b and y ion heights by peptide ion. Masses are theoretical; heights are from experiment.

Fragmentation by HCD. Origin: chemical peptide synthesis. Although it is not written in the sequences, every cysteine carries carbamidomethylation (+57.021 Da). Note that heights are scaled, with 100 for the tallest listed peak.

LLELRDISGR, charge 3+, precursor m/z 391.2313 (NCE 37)
(175.119 | 38) "y(1)"
(227.175 | 6) "b(2)"
(232.140 | 12) "y(2)"
(319.172 | 34) "y(3)"
(352.196 | 10) "y(6)++"
(356.218 | 1) "b(3)"
(408.738 | 100) "y(7)++"
(432.257 | 59) "y(4)"
(473.259 | 74) "y(8)++"
(529.801 | 68) "y(9)++"
(547.283 | 52) "y(5)"
(740.430 | 2) "b(6)"

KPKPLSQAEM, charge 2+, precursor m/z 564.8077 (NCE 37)
(150.058 | 100) "y(1)"
(226.155 | 83) "b(2)"
(279.101 | 9) "y(2)"
(326.213 | 7) "b(6)++"
(350.138 | 6) "y(3)"
(354.250 | 30) "b(3)"
(390.242 | 12) "b(7)++"
(425.761 | 13) "b(8)++"
(478.197 | 3) "y(4)"
(490.282 | 2) "b(9)++"
(564.387 | 17) "b(5)"
(651.419 | 24) "b(6)"
(775.365 | 14) "y(7)"
(779.477 | 33) "b(7)"
(850.515 | 57) "b(8)"
(903.460 | 5) "y(8)"
(979.557 | 24) "b(9)"
(1000.513 | 10) "y(9)"

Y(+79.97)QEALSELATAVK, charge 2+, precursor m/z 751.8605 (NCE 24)
(147.113 | 17) "y(1)"
(246.181 | 8) "y(2)"
(317.218 | 14) "y(3)"
(372.096 | 99) "b(2)"
(418.266 | 18) "y(4)"
(489.303 | 18) "y(5)"
(501.138 | 30) "b(3)"
(572.175 | 35) "b(4)"
(602.387 | 12) "y(6)"
(685.259 | 26) "b(5)"
(731.430 | 21) "y(7)"
(772.291 | 4) "b(6)"
(818.462 | 100) "y(8)"
(931.546 | 69) "y(9)"
(1002.583 | 55) "y(10)"
(1014.418 | 4) "b(8)"
(1131.626 | 77) "y(11)"

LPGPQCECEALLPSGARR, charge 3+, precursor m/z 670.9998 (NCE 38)
(175.119 | 93) "y(1)"
(211.144 | 19) "b(2)"
(268.166 | 6) "b(3)"
(322.185 | 69) "y(6)++"
(378.727 | 18) "y(7)++"
(459.279 | 7) "y(4)"
(470.788 | 19) "y(9)++"
(493.277 | 5) "b(5)"
(535.309 | 8) "y(10)++"
(546.311 | 13) "y(5)"
(615.325 | 31) "y(11)++"
(643.363 | 100) "y(6)"
(679.846 | 20) "y(12)++"
(756.448 | 15) "y(7)"
(759.861 | 67) "y(13)++"
(782.350 | 11) "b(7)"
(823.891 | 19) "y(14)++"
(869.532 | 6) "y(8)"
(872.417 | 37) "y(15)++"
(900.928 | 85) "y(16)++"
(942.381 | 4) "b(8)"
(949.454 | 17) "y(17)++"
(1071.423 | 9) "b(9)"
(1142.460 | 23) "b(10)"
(1255.545 | 5) "b(11)"

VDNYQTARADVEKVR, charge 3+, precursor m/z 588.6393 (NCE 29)
(175.119 | 8) "y(1)"
(215.103 | 26) "b(2)"
(274.187 | 1) "y(2)"
(315.700 | 3) "y(5)++"
(329.146 | 14) "b(3)"
(402.282 | 6) "y(3)"
(486.783 | 5) "y(8)++"
(492.209 | 3) "b(4)"
(522.301 | 11) "y(9)++"
(531.325 | 4) "y(4)"
(572.825 | 40) "y(10)++"
(630.393 | 9) "y(5)"
(636.855 | 60) "y(11)++"
(718.386 | 37) "y(12)++"
(745.420 | 2) "y(6)"
(775.408 | 82) "y(13)++"
(832.921 | 100) "y(14)++"

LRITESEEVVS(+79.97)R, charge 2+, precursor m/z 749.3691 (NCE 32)
(270.192 | 25) "b(2)"
(613.367 | 32) "b(5)"
(829.441 | 31) "b(7)"
(958.484 | 100) "b(8)"
(1057.552 | 41) "b(9)"
(1156.621 | 7) "b(10)"

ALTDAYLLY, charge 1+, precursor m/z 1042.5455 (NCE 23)
(295.165 | 2) "y(2)"
(401.203 | 3) "b(4)"
(472.240 | 10) "b(5)"
(571.313 | 5) "y(4)"
(635.304 | 53) "b(6)"
(748.388 | 100) "b(7)"
(858.424 | 1) "y(7)"
(861.472 | 70) "b(8)"

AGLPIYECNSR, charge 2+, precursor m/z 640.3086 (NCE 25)
(242.150 | 4) "b(3)"
(339.203 | 2) "b(4)"
(452.287 | 2) "b(5)"
(519.737 | 100) "y(8)++"
(536.225 | 3) "y(4)"
(576.279 | 5) "y(9)++"
(665.267 | 4) "y(5)"
(828.331 | 12) "y(6)"
(941.415 | 3) "y(7)"
(1038.467 | 11) "y(8)"

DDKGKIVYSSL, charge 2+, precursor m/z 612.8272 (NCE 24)
(132.102 | 16) "y(1)"
(219.134 | 77) "y(2)"
(231.061 | 7) "b(2)"
(306.166 | 41) "y(3)"
(359.156 | 7) "b(3)"
(378.716 | 1) "b(7)++"
(416.178 | 5) "b(4)"
(460.248 | 13) "b(8)++"
(469.229 | 36) "y(4)"
(497.800 | 62) "y(9)++"
(503.764 | 29) "b(9)++"
(544.273 | 16) "b(5)"
(547.280 | 61) "b(10)++"
(555.314 | 100) "y(10)++"
(568.298 | 15) "y(5)"
(657.357 | 22) "b(6)"
(681.382 | 5) "y(6)"
(756.425 | 46) "b(7)"
(809.477 | 3) "y(7)"
(866.498 | 28) "y(8)"
(919.488 | 34) "b(8)"
(1006.520 | 22) "b(9)"
(1093.552 | 5) "b(10)"

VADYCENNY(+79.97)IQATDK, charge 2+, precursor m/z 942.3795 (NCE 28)
(147.113 | 18) "y(1)"
(171.113 | 26) "b(2)"
(262.140 | 41) "y(2)"
(286.140 | 100) "b(3)"
(363.187 | 67) "y(3)"
(434.225 | 93) "y(4)"
(449.203 | 19) "b(4)"
(562.283 | 78) "y(5)"
(609.234 | 12) "b(5)"
(675.367 | 55) "y(6)"
(718.282 | 30) "y(11)++"
(738.276 | 13) "b(6)"
(799.813 | 21) "y(12)++"
(852.319 | 6) "b(7)"
(857.327 | 6) "y(13)++"
(918.397 | 35) "y(7)"
(966.362 | 4) "b(8)"
(1032.440 | 42) "y(8)"
(1146.483 | 84) "y(9)"
(1209.392 | 15) "b(9)"
(1275.525 | 43) "y(10)"
(1322.476 | 9) "b(10)"
(1435.556 | 44) "y(11)"
(1598.619 | 8) "y(12)"
(1713.646 | 3) "y(13)"

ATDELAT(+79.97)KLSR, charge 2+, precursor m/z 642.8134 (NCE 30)
(173.092 | 71) "b(2)"
(175.119 | 67) "y(1)"
(262.151 | 48) "y(2)"
(288.119 | 34) "b(3)"
(375.235 | 52) "y(3)"
(417.162 | 65) "b(4)"
(434.736 | 11) "y(7)++"
(499.258 | 42) "y(8)++"
(503.330 | 58) "y(4)"
(512.242 | 24) "b(9)++"
(530.246 | 100) "b(5)"
(556.771 | 65) "y(9)++"
(607.295 | 47) "y(10)++"
(684.344 | 19) "y(5)"
(755.381 | 27) "y(6)"
(868.465 | 41) "y(7)"
(1023.476 | 18) "b(9)"
(1112.535 | 19) "y(9)"